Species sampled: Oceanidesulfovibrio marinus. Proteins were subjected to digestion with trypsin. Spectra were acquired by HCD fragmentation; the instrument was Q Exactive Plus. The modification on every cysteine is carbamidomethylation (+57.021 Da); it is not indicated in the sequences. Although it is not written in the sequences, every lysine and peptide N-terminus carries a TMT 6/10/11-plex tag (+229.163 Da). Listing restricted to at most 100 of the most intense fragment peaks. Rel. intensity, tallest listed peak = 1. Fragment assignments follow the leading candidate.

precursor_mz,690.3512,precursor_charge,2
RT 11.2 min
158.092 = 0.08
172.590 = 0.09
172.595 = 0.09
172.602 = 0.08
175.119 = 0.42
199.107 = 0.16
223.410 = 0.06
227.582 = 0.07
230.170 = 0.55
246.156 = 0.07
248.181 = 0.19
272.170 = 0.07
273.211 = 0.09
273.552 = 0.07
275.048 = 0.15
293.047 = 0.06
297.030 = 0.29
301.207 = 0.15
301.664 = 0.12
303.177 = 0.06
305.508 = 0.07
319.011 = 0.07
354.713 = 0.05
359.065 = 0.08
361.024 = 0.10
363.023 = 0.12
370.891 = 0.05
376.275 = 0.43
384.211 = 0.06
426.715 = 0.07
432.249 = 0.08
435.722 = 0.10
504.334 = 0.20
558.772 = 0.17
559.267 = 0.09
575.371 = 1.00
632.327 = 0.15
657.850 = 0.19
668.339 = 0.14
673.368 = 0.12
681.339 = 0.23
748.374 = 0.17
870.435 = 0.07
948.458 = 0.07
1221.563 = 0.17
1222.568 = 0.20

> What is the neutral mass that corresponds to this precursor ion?
(m/z − 1.00728) × 2 = 1378.688 Da.

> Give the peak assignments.
y(1) +R (175.119); y(2) +A (246.156); y(6) (748.374); y(8) +AE (948.458); b(1) +A (301.207); b(2) +M (432.249); b(4) +AE (632.327); b(6) +HT (870.435); b(6)++ (435.722); y(1)-NH3 (158.092); b(6)-H2O++ (426.715); b(8)-H2O++ (558.772); a(1) (273.211); precursor-H2O++ (681.339); whole tag (230.170)

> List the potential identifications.
- AMAEHTYTAR (0.99)

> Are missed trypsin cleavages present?
None.